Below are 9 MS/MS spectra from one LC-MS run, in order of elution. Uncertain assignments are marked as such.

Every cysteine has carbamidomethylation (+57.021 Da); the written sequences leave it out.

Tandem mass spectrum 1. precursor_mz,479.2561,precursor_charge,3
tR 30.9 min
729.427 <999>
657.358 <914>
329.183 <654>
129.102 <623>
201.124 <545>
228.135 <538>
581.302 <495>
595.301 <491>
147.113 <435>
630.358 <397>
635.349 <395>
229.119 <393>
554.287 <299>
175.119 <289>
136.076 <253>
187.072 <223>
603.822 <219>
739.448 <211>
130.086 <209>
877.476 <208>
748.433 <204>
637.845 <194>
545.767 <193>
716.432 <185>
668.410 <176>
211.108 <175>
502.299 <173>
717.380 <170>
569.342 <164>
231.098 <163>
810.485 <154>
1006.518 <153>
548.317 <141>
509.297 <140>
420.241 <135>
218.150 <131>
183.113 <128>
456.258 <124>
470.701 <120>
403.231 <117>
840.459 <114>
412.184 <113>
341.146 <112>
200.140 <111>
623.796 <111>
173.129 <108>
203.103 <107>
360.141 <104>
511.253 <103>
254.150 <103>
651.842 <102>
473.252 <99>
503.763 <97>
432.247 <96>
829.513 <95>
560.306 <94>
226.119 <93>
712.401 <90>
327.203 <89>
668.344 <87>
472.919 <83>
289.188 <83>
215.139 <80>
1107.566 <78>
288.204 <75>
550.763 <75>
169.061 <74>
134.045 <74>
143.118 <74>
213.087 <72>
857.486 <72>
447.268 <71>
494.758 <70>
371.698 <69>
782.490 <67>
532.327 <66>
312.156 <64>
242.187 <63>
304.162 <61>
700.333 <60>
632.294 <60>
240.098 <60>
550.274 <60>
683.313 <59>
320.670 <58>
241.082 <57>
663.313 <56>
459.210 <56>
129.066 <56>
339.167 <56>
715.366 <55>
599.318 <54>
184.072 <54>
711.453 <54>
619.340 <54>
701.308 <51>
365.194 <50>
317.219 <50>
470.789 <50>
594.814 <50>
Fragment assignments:
y(1)+	175.119
a(2)+	201.124
b(2)-H2O+	211.108
b(2)+	229.119
internal-TEE	360.141
y(4)+	447.268
internal-EVTE	459.210
precursor-H2O+++	472.919
precursor-H2O+++ M+1	473.252
y(9)-H2O++	494.758
y(9)++	503.763
y(5)+	548.317
y(10)++	554.287
y(11)-H2O++	594.814
y(11)++	603.822
y(6)+	635.349
y(12)++	668.344
y(7)+	748.433
y(8)+	877.476
y(9)+	1006.518
y(10)+	1107.566
Best candidate: VEVTEELSTSGKR as its M+1 isotope, secure

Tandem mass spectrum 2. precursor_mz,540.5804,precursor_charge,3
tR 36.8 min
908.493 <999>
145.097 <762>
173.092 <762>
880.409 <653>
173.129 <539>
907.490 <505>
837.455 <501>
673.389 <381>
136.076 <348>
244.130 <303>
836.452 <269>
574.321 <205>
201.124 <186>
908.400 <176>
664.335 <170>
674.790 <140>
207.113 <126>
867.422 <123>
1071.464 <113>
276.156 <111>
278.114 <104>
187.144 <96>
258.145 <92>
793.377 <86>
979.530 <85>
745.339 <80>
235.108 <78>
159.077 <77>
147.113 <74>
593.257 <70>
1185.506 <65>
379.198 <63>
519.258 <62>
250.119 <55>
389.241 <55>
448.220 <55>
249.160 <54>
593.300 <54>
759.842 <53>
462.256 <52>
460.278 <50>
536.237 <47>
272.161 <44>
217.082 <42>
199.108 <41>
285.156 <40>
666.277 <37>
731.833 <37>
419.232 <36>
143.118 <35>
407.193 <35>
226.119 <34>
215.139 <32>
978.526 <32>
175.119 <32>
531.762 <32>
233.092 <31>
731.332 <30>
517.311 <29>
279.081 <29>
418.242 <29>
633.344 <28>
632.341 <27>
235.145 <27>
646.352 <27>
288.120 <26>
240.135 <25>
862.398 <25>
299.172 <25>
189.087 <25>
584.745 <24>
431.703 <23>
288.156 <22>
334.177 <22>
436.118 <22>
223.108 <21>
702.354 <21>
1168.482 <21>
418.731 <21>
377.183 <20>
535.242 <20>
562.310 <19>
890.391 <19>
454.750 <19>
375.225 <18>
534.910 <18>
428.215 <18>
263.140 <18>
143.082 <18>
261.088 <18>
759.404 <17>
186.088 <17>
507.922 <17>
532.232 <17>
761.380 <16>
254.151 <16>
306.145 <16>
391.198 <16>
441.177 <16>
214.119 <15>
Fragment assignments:
imm(Y)	136.076
y(1)+	147.113
b(2)+	159.077
b(3)-H2O+	254.151
y(2)-H2O+	258.145
b(3)+	272.161
y(2)+	276.156
y(8)++	536.237
y(9)-NH3++	584.745
y(9)++	593.257
y(10)-NH3++	666.277
y(10)++	674.790
y(11)++	731.332
y(11)++ M+1	731.833
y(6)+	745.339
y(12)++	759.842
y(7)-H2O+	890.391
y(7)+	908.400
y(8)+	1071.464
y(9)-NH3+	1168.482
y(9)+	1185.506
Best candidate: TGLYNYYD[Dehydrated]DEKEK, uncertain; TGLYNYYDD[Dehydrated]EKEK, uncertain
These differ only in where the modification sits.

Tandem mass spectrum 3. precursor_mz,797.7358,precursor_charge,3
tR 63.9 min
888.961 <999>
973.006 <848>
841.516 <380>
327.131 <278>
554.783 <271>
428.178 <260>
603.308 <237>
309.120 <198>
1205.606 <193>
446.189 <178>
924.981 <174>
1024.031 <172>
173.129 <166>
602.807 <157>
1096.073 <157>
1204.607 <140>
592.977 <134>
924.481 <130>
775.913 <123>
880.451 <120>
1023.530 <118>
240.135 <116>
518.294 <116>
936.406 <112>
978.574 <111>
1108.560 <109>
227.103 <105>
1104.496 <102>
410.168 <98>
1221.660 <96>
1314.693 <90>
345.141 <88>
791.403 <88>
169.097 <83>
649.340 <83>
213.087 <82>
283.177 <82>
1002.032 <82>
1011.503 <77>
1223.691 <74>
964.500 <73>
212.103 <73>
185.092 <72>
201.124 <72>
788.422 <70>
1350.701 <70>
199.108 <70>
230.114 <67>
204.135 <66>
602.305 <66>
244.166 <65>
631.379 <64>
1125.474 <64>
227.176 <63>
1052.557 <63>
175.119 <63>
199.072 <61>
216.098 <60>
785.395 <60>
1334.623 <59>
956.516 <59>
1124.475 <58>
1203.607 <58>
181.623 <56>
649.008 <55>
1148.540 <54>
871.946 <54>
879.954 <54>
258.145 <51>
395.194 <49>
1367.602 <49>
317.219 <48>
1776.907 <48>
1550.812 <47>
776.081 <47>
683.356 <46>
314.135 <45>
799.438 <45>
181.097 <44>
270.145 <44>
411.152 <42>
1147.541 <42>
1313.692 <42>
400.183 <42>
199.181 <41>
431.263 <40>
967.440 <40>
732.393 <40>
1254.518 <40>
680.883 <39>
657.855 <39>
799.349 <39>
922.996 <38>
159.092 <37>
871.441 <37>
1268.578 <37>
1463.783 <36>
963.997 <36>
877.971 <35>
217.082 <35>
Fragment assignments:
internal-PA	169.097
internal-SL-CO	173.129
internal-TP-H2O	181.097
b(2)-H2O+	199.072
internal-TP	199.108
internal-LL-CO	199.181
internal-SL	201.124
y(2)+	204.135
internal-QT-H2O	212.103
internal-SQ	216.098
b(2)+	217.082
internal-PE	227.103
internal-LL	227.176
internal-QT	230.114
internal-TPA	270.145
internal-PES	314.135
y(3)+	317.219
b(3)-H2O+	327.131
b(3)+	345.141
internal-PAPE	395.194
b(4)-H2O+	428.178
y(4)+	431.263
b(4)+	446.189
y(5)+	518.294
y(6)+	631.379
y(13)++	732.393
y(14)++	775.913
precursor-H2O+++	791.403
y(8)+	841.516
y(16)-H2O++	879.954
y(16)-NH3++	880.451
y(16)++	888.961
y(17)++	924.481
y(17)++ M+1	924.981
y(18)-H2O++	963.997
y(18)-NH3++	964.500
y(18)++	973.006
y(9)+	978.574
y(19)++	1023.530
y(19)++ M+1	1024.031
y(11)+	1221.660
y(12)+	1350.701
y(13)+	1463.783
y(14)+	1550.812
y(16)+	1776.907
Best candidate: ESQTPAPESLENEHPLLSNLGK as its M+1 isotope, secure

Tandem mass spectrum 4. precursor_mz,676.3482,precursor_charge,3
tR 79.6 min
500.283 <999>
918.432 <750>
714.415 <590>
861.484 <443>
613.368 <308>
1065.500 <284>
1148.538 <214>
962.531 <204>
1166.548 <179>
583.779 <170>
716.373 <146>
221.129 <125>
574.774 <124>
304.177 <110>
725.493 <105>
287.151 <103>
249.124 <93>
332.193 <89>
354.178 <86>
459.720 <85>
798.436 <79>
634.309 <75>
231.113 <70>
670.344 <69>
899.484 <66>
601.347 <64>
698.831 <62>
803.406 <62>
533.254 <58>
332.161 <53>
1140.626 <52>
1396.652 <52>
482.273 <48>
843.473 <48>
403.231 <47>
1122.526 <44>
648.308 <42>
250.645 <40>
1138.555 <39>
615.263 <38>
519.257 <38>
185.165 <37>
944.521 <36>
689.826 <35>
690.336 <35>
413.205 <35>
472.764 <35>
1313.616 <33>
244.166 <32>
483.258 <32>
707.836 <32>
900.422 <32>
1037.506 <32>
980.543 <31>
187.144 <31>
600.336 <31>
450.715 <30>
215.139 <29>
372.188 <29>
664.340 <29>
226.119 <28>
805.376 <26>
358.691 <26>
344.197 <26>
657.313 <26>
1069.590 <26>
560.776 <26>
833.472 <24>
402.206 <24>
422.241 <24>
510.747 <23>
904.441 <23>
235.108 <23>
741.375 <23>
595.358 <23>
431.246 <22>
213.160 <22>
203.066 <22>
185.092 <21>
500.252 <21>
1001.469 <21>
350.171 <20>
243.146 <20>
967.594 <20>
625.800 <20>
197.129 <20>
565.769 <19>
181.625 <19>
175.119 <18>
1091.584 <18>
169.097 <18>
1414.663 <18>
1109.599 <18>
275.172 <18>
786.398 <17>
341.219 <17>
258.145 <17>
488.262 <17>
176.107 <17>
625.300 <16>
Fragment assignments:
internal-PA	169.097
internal-PS	185.092
internal-TL-CO	187.144
internal-TL-H2O	197.129
internal-DS	203.066
internal-TL	215.139
internal-FT-CO	221.129
internal-PAG	226.119
internal-FT-H2O	231.113
internal-FT	249.124
y(5)++	250.645
y(2)-NH3+	258.145
y(2)+	275.172
b(2)-NH3+	287.151
b(2)+	304.177
internal-TFT-H2O	332.161
y(3)+	332.193
internal-TFT	350.171
internal-PAGQ	354.178
b(6)++	358.691
b(7)++	402.206
y(4)+	403.231
internal-PSLD	413.205
y(8)-H2O++	422.241
y(8)++	431.246
b(8)-H2O++	450.715
b(8)++	459.720
y(9)-H2O++	472.764
y(5)-NH3+	483.258
b(4)+	488.262
y(5)+	500.283
b(9)++	533.254
b(10)-H2O++	574.774
b(10)++	583.779
b(5)+	601.347
y(6)+	613.368
internal-PSLDSD	615.263
b(11)-H2O++	648.308
b(11)++	657.313
precursor-H2O+++	670.344
b(12)-H2O++	698.831
b(12)++	707.836
y(7)+	714.415
b(6)+	716.373
b(7)+	803.406
y(8)-H2O+	843.473
y(8)+	861.484
b(8)-H2O+	900.422
b(8)+	918.432
y(9)-H2O+	944.521
y(9)+	962.531
a(9)+	1037.506
b(9)+	1065.500
y(10)-H2O+	1091.584
y(10)+	1109.599
a(10)+	1138.555
b(10)-H2O+	1148.538
b(10)+	1166.548
b(11)+	1313.616
b(12)-H2O+	1396.652
b(12)+	1414.663
Best candidate: FRPSLDSDFTFTLPAGQK, secure

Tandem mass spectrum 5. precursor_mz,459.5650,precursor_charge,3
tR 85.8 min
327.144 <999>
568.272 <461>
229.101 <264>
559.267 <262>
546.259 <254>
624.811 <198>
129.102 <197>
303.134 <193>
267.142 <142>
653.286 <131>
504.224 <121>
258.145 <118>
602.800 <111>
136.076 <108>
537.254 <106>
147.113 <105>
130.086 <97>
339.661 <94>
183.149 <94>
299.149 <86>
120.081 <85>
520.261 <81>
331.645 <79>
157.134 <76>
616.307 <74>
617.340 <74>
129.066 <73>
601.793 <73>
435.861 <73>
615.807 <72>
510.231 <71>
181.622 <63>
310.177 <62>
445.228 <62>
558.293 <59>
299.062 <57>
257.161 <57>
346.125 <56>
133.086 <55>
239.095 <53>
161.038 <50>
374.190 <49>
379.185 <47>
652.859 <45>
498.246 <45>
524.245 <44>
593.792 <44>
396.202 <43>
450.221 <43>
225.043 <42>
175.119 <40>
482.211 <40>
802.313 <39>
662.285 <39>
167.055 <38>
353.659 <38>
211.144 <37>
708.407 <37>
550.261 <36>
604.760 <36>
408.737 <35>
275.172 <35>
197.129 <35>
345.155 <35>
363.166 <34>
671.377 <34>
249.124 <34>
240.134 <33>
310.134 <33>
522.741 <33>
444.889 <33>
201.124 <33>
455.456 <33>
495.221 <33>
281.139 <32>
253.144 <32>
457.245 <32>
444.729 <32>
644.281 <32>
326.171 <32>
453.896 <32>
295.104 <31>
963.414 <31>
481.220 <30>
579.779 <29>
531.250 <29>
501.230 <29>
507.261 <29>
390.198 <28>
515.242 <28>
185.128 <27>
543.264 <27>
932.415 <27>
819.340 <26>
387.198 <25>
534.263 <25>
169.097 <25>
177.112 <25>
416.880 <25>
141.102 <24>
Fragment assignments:
imm(F)	120.081
b(2)+	129.066
y(1)-H2O+	129.102
y(1)-NH3+	130.086
imm(Y)	136.076
y(1)+	147.113
y(2)+	310.177
y(9)+++	379.185
y(10)+++	416.880
y(3)+	457.245
y(4)+	558.293
y(9)-H2O++	559.267
y(9)++	568.272
y(10)-H2O++	615.807
y(10)-NH3++	616.307
y(10)++	624.811
y(5)+	671.377
Best candidate: GALPLDTITFYK and a calcium ion in place of two protons (+37.947 Da), position not fixed by the fragments, probable

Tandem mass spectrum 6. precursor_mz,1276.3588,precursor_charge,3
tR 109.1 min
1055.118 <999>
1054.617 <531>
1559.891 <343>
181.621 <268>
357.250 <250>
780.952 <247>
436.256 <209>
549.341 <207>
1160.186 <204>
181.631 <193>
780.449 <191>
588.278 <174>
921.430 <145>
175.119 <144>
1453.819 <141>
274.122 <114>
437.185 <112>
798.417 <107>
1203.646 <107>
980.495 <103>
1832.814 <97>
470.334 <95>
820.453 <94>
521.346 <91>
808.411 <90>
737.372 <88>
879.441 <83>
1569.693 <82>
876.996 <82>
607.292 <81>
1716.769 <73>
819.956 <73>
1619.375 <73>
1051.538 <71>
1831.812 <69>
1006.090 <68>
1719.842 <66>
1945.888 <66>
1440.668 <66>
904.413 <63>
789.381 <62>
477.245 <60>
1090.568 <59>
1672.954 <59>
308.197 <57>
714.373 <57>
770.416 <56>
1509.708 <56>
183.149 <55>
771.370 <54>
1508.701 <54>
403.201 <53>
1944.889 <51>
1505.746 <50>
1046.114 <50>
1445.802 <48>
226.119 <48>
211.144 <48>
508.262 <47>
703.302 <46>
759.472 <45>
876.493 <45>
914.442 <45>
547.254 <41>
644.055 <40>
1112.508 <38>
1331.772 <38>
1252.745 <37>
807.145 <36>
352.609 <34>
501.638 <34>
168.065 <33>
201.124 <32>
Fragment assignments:
b(2)+	201.124
internal-PLP	308.197
y(3)+	357.250
internal-PFGT	403.201
internal-QPLP	436.256
y(4)+	470.334
internal-PPLQI	549.341
internal-PFGTGQ	588.278
y(14)++	780.449
y(14)++ M+1	780.952
b(8)-NH3+	789.381
b(9)-NH3+	904.413
b(9)+	921.430
y(18)++	1006.090
y(19)++	1054.617
y(19)++ M+1	1055.118
y(13)-NH3+	1445.802
b(15)+	1508.701
b(15)+ M+1	1509.708
y(14)+	1559.891
Best candidate: LSSSFGNLDPFGTGQPLPPLQIPQQTAQHSIVLPLK as its M+1 isotope, uncertain; LSSSFGNLDPFGTGQPLPPLQ[Deamidated]IPQQTAQHSIVLPLK, outside chance; LSSSFGNLDPFGTGQ[Deamidated]PLPPLQIPQQTAQHSIVLPLK, outside chance

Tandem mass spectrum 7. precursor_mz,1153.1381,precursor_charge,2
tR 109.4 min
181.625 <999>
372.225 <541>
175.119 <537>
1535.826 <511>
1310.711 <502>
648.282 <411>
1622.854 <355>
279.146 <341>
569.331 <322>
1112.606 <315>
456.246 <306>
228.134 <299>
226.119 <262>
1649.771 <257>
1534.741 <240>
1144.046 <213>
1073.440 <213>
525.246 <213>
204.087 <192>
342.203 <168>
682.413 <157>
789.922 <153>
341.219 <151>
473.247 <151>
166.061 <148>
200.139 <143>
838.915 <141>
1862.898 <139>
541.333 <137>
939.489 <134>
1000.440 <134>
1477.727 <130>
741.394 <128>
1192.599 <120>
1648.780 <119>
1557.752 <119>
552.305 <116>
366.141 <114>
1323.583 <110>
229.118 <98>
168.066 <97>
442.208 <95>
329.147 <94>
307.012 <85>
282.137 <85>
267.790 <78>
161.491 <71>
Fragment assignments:
a(2)+	200.139
b(2)+	228.134
b(3)+	341.219
internal-LLD	342.203
y(3)+	372.225
b(4)+	456.246
a(5)+	541.333
b(5)-NH3+	552.305
b(5)+	569.331
b(6)+	682.413
y(10)+	1112.606
y(12)+	1310.711
y(14)+	1535.826
y(15)+	1622.854
Best candidate: NLLDLLSPQPTPGPLNYVPQK as its M+1 isotope, probable

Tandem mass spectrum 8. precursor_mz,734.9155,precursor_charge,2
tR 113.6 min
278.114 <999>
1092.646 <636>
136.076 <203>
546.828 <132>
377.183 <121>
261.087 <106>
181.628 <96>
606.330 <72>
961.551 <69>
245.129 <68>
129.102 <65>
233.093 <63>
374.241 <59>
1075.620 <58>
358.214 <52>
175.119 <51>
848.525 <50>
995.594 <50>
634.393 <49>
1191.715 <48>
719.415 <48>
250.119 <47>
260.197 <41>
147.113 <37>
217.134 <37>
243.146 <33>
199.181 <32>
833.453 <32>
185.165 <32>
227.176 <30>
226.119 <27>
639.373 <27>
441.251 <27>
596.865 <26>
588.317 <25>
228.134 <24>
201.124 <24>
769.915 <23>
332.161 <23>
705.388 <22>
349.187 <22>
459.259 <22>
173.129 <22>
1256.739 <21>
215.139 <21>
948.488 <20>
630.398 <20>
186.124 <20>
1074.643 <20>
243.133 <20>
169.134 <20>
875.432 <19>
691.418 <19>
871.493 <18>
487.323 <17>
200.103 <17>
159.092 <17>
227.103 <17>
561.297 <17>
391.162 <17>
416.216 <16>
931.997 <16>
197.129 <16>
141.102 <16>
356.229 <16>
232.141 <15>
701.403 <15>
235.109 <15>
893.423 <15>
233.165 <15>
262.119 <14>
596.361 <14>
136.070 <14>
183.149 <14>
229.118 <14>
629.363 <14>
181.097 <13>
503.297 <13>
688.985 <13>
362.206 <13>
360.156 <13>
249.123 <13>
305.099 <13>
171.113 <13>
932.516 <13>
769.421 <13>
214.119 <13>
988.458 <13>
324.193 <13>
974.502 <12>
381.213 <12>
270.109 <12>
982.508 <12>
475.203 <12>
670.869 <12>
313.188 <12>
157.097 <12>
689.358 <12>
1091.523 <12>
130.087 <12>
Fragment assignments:
imm(Y)	136.076
internal-VP-CO	169.134
internal-NV-CO	186.124
internal-VP	197.129
internal-NV	214.119
internal-LT	215.139
internal-PF-CO	217.134
internal-IN	228.134
internal-NK	243.146
internal-PF	245.129
internal-TF	249.123
a(2)+	250.119
y(2)+	260.197
b(2)-NH3+	261.087
b(2)+	278.114
a(3)+	349.187
y(3)-H2O+	356.229
internal-PFL	358.214
b(3)-NH3+	360.156
internal-FLT	362.206
y(3)+	374.241
b(3)+	377.183
internal-PFLT	459.259
y(4)+	487.323
internal-FINK	503.297
y(9)++	546.828
y(10)++	596.361
internal-PFLTF	606.330
y(5)+	634.393
internal-PFLTFI	719.415
y(7)+	848.525
b(8)+	982.508
y(8)+	995.594
y(9)-H2O+	1074.643
y(9)-NH3+	1075.620
y(9)+	1092.646
y(10)+	1191.715
Best candidate: YNVPFLTFINKL, secure

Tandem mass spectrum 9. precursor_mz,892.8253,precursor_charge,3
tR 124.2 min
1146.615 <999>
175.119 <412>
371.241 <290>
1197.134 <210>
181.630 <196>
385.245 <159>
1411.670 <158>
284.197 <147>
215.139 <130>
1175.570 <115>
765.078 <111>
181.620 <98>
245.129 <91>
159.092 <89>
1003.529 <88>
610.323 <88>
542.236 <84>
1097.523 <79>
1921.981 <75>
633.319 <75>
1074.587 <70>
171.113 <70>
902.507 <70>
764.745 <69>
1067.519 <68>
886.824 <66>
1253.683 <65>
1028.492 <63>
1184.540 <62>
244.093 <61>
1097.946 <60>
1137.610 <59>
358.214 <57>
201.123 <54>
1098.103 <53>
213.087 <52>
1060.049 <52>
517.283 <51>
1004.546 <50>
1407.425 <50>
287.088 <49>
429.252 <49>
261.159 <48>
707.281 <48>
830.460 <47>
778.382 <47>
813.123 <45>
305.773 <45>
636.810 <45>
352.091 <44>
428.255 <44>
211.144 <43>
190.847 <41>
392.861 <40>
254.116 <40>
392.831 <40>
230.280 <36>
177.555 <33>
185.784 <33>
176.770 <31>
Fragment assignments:
b(2)+	171.113
y(1)+	175.119
internal-DP	213.087
internal-LT	215.139
internal-FL	261.159
b(3)+	284.197
y(3)+	371.241
b(4)+	385.245
precursor-H2O+++	886.824
y(8)+	902.507
y(10)+	1074.587
y(22)-H2O++	1137.610
y(22)++	1146.615
y(23)++	1197.134
y(24)++	1253.683
Best candidate: GLLTPSTATLLLEAQAATGFLVDPVR with a sodium ion in place of a proton (+21.982 Da); the site is not settled, uncertain

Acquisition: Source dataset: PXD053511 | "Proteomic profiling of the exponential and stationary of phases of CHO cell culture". The material is from Cricetulus griseus. Cells treated briefly with cycloheximide, pelleted, RIPA lysis with sonication, semi-automated SP3 tryptic digestion; nano-LC C18 (50 cm PepMap) 140 min gradient, Orbitrap Eclipse positive-mode DDA with HCD, Orbitrap MS2. Sample conditions: strain: CHO-K1GS (non-antibody producing); material: cell pellet; medium: CD FortiCHO with 4 mM L-glutamine; treatment: cycloheximide before harvest; dose: 100 µg/ml for 5 min; time: 96 h (exponential phase). The protein sample was treated with trypsin for digestion. Fragment spectra were generated by HCD and measured on Orbitrap Eclipse.